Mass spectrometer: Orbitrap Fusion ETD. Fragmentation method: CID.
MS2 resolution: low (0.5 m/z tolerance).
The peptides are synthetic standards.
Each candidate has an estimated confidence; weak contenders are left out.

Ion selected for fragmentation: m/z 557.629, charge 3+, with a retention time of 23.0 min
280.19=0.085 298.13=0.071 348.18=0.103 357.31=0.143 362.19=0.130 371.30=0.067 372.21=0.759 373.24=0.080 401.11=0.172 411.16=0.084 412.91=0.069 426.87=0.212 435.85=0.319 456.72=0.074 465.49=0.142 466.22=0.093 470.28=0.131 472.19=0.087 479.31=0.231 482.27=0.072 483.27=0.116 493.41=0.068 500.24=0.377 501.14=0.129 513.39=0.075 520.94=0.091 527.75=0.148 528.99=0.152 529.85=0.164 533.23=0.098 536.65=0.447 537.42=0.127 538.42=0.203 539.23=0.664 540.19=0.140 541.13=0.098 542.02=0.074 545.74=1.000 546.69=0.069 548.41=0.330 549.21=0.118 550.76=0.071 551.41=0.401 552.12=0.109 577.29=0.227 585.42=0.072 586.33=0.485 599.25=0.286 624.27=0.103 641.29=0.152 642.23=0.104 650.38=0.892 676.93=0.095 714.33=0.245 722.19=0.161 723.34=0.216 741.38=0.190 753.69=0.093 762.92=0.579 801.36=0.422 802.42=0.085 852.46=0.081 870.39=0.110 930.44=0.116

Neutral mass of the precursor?
Applying (m/z − 1.00728) × 3 yields 1669.865 Da.

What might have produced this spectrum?
EVRSLGVESDVQPQK (confidence 99%)

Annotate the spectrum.
650.38,b12^2+
372.21,y3
762.92,b14^2+
586.33,b11^2+
536.65,b10^2+
801.36,y7
500.24,y4
435.85,b8^2+
599.25,y5
714.33,y6
479.31,b9^2+
577.29,b11-18^2+
723.34,b7-18
426.87,b8-18^2+
741.38,b7
401.11,y7^2+
722.19,y13^2+
641.29,b12-18^2+
527.75,b10-18^2+
470.28,b9-18^2+
362.19,b7-18^2+
501.14,y4 iso1
930.44,y8
870.39,b8
624.27,b6-18
466.22,y8^2+
472.19,b4
802.42,y7 iso1
852.46,b8-18
373.24,y3 iso1
456.72,y8-18^2+
585.42,b5
482.27,y4-18
371.30,b7^2+

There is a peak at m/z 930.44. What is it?
m/z: 930.44 | Ion: y8 | Description: the last 8 residues (ESDVQPQK), charge 1+